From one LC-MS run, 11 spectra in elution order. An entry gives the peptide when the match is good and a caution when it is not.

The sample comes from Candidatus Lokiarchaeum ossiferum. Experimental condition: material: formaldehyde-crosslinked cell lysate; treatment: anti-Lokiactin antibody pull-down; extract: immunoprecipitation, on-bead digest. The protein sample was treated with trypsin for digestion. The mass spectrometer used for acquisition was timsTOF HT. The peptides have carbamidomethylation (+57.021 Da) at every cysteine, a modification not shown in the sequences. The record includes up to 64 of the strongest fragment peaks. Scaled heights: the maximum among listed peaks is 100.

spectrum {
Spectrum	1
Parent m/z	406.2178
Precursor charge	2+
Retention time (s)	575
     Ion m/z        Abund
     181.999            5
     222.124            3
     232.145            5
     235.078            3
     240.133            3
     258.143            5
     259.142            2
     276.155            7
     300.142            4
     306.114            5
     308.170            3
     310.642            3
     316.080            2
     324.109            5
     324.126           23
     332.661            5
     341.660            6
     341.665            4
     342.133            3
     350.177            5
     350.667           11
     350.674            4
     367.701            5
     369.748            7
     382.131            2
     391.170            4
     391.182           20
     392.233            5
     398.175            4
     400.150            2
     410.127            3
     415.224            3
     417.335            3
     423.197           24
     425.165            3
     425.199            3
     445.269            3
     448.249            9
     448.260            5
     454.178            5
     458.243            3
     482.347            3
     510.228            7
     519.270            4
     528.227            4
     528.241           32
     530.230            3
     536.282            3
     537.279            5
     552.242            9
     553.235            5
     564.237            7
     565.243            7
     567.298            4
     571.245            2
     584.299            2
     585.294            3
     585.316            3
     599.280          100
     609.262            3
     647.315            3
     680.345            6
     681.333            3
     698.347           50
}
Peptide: IVAHDEK (prob. 0.90)
Theoretical neutral mass: 810.4236 Da
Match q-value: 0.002
Measured neutral mass: 810.421 Da
Peak assignments: {"258.143": "y2-H2O+", "276.155": "y2+", "300.142": "y5++", "308.170": "internal VAH", "391.182": "y3+", "423.197": "internal VAHD", "510.228": "y4-H2O+", "528.241": "y4+", "536.282": "b5+", "599.280": "y5+", "647.315": "b6-H2O+", "698.347": "y6+"}

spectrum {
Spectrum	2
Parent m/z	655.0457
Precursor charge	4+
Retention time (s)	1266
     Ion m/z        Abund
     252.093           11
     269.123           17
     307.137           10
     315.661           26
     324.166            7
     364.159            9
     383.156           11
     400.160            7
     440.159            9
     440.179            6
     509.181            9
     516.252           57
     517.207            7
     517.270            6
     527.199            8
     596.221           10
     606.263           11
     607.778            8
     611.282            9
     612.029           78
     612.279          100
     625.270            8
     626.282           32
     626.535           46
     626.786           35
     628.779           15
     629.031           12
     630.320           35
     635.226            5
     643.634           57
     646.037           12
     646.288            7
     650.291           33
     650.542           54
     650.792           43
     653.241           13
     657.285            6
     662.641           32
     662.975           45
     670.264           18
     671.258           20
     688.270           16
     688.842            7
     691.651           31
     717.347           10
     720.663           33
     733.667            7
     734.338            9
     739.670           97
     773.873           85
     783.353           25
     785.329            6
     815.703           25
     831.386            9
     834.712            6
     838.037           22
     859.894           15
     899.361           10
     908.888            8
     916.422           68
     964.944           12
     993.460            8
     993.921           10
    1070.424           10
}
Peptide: no confident match
Measured neutral mass: 2616.154 Da

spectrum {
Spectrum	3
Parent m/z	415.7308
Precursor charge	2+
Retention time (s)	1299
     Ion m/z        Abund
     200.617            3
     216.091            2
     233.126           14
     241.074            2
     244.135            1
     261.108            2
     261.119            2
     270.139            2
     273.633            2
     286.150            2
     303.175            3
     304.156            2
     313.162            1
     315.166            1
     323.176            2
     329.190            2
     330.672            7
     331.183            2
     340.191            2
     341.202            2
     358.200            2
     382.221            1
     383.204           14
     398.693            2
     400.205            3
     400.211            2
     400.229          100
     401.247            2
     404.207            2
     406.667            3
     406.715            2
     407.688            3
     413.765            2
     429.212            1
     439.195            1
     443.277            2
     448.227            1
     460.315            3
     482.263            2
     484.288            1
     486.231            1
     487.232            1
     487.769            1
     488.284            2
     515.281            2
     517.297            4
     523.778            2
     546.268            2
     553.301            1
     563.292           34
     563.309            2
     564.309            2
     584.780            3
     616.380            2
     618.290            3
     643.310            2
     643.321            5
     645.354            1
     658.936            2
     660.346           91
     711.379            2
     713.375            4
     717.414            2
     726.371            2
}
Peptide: AVPYPQR (prob. 0.85)
Theoretical neutral mass: 829.4446 Da
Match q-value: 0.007
Measured neutral mass: 829.447 Da
Peak assignments: {"273.633": "y4-NH3++", "286.150": "y2-NH3+", "303.175": "y2+", "330.672": "y5++", "382.221": "y3-H2O+", "383.204": "y3-NH3+", "400.229": "y3+", "486.231": "internal PYPQ", "546.268": "y4-NH3+", "563.292": "y4+", "643.321": "y5-NH3+", "660.346": "y5+"}

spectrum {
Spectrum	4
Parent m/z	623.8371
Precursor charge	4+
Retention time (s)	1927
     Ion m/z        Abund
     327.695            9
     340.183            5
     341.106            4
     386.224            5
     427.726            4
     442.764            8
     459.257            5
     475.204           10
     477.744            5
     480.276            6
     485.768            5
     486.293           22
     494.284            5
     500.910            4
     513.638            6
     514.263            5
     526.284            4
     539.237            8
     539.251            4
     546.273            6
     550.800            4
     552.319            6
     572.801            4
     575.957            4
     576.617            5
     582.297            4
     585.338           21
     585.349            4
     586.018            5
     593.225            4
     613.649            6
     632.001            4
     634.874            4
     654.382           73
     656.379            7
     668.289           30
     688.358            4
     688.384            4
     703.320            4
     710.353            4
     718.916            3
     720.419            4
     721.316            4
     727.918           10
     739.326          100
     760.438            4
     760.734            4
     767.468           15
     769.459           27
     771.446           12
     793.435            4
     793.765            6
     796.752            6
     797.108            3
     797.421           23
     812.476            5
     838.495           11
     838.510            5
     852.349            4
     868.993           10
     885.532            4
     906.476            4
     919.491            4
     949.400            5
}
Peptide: unassigned
Measured neutral mass: 2491.319 Da

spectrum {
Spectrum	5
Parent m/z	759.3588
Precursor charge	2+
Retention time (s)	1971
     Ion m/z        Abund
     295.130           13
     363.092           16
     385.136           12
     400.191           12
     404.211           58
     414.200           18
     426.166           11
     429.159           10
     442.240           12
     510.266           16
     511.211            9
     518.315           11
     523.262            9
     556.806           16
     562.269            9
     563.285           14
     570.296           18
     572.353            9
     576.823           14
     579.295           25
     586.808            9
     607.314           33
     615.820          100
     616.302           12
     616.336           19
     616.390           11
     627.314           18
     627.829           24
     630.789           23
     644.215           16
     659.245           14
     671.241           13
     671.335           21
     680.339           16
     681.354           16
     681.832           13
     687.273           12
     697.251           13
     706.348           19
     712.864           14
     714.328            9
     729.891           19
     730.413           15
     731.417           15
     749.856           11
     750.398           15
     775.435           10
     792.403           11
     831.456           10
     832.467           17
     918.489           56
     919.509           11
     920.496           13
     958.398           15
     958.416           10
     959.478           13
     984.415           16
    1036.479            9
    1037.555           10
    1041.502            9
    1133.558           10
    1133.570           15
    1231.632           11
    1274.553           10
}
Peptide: no peptide assigned
Measured neutral mass: 1516.703 Da

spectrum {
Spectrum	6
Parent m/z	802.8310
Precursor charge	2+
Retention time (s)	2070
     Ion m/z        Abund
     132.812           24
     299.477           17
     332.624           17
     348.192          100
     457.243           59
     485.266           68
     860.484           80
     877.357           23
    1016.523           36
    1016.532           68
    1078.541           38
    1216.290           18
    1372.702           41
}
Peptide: unknown
Measured neutral mass: 1603.647 Da

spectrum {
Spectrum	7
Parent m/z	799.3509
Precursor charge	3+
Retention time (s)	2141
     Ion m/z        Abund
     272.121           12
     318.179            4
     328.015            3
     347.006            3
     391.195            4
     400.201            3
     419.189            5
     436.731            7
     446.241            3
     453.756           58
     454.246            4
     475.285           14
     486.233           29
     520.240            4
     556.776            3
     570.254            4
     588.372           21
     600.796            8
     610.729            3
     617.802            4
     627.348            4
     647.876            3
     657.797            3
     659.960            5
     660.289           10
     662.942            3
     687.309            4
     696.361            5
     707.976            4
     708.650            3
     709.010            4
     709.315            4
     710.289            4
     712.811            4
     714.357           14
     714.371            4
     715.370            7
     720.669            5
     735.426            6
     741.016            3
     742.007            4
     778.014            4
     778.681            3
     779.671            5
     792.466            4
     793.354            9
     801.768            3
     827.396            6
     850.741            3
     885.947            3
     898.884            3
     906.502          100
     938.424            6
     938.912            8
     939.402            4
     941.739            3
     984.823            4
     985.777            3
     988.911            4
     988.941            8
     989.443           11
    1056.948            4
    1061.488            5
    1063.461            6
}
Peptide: not identified
Measured neutral mass: 2395.031 Da

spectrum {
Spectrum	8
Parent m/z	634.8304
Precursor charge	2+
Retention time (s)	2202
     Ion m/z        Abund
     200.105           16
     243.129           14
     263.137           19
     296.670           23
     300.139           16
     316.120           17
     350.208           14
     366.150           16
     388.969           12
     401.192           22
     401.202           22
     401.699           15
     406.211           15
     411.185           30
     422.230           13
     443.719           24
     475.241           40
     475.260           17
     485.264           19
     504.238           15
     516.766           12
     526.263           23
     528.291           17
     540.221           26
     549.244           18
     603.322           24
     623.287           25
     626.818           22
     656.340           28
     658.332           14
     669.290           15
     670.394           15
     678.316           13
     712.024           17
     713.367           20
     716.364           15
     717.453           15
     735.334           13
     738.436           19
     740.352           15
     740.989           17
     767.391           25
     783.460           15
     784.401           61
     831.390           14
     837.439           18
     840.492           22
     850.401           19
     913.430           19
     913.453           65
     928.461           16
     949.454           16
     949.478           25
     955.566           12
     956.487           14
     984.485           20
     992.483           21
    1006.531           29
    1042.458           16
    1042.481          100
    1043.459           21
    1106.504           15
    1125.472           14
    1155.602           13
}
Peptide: LIEEGAQAFYK (prob. 0.85)
Theoretical neutral mass: 1267.6449 Da
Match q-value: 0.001
Measured neutral mass: 1267.646 Da
Peak assignments: {"485.264": "b4+", "528.291": "y4+", "656.340": "y5+", "784.401": "y7+", "913.430": "y8+", "1042.481": "y9+"}

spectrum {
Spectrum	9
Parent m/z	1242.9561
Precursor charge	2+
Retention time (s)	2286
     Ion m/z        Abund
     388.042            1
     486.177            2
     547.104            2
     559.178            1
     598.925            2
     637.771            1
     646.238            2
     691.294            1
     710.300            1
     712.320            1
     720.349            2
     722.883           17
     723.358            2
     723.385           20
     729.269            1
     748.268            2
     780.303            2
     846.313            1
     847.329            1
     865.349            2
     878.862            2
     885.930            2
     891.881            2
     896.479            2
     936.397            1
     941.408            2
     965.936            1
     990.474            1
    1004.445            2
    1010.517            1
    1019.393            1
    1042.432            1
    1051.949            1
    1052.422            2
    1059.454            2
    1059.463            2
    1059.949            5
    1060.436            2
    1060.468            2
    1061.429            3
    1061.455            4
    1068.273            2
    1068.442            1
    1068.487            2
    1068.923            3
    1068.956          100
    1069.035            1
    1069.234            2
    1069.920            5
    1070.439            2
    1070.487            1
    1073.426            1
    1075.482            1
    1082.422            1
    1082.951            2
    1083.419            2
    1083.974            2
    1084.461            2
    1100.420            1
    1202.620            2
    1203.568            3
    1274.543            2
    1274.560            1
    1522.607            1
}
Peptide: no peptide assigned
Measured neutral mass: 2483.898 Da

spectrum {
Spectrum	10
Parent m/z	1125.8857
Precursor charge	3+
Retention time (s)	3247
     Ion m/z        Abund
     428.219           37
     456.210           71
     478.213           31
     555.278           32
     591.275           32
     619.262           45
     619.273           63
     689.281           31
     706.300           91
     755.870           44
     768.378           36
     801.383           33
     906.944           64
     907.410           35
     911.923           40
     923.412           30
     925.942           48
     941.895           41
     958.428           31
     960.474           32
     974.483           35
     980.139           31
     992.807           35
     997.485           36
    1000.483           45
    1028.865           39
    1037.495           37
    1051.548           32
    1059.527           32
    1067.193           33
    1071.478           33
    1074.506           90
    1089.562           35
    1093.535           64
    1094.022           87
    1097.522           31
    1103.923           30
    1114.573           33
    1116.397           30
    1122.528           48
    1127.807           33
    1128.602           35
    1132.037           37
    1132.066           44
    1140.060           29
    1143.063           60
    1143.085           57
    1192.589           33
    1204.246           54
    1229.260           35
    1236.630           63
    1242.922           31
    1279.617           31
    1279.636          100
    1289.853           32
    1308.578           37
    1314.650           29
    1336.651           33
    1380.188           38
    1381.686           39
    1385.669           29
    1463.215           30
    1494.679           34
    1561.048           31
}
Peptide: unassigned
Measured neutral mass: 3374.635 Da

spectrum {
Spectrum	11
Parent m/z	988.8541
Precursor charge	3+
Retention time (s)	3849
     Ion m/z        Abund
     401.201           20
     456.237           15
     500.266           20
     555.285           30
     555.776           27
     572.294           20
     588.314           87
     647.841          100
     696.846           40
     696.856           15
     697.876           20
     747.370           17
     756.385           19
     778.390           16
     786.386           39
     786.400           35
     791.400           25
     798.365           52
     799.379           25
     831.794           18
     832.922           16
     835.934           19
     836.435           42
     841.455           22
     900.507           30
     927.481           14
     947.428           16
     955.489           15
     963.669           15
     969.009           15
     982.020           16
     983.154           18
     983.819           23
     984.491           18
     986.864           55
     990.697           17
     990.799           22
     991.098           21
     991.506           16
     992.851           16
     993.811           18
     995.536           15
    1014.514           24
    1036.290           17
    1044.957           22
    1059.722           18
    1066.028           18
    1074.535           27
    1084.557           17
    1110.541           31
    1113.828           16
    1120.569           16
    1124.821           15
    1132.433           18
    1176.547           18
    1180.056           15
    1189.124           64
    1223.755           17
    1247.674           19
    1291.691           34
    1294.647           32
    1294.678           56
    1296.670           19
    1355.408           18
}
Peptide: FNINVPTIDVETVEVPELNPQIQAER (prob. 0.60)
Measured neutral mass: 2963.540 Da
Peak assignments: {"588.314": "b5+", "647.841": "y11++", "786.400": "b7+", "841.455": "y7+", "955.489": "y8+", "983.154": "precursor-NH3+++", "1014.514": "b9+", "1189.124": "y21++", "1294.678": "y11+"}